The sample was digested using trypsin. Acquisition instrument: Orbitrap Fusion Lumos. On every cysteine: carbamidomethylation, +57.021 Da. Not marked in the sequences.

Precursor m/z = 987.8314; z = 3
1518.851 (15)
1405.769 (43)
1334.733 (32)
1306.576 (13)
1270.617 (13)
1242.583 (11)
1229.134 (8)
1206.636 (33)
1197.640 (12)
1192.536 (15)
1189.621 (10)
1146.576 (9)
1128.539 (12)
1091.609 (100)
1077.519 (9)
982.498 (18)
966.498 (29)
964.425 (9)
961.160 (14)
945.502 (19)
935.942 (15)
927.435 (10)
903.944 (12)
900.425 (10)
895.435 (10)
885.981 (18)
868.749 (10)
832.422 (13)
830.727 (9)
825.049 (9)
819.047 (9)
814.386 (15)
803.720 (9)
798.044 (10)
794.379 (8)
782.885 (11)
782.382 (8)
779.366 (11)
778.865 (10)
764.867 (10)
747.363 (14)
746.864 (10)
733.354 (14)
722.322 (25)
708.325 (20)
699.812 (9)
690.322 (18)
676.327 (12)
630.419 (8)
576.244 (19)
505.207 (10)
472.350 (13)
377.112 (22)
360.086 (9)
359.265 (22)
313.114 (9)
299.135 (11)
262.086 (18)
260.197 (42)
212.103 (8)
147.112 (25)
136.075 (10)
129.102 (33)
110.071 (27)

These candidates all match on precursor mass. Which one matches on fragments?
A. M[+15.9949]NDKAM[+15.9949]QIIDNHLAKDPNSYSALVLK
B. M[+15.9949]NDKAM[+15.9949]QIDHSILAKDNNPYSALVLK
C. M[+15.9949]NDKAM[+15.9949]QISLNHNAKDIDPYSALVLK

A, i.e. M[+15.9949]NDKAM[+15.9949]QIIDNHLAKDPNSYSALVLK.

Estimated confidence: high, 99%
Assigned peaks: 110.071 -> imm H; 129.102 -> y1-H2O; 136.075 -> imm Y; 147.112 -> y1; 212.103 -> int PN; 260.197 -> y2; 262.086 -> b2; 299.135 -> int PNS; 313.114 -> b3-CH4SO; 359.265 -> y3; 360.086 -> b3-NH3; 377.112 -> b3; 472.350 -> y4; 505.207 -> b4; 576.244 -> b5; 630.419 -> y6; 722.322 -> b12++; 778.865 -> b13++; 779.366 -> b13++ isotope; 814.386 -> b14++; 900.425 -> b8-CH4SO; 927.435 -> b16-NH3++; 935.942 -> b16++; 964.425 -> b8; 966.498 -> p-CH4SO+++; 1091.609 -> y10; 1128.539 -> b10-CH4SO; 1189.621 -> y11-NH3; 1192.536 -> b10; 1206.636 -> y11; 1229.134 -> y22++; 1242.583 -> b11-CH4SO; 1306.576 -> b11; 1334.733 -> y12; 1405.769 -> y13; 1518.851 -> y14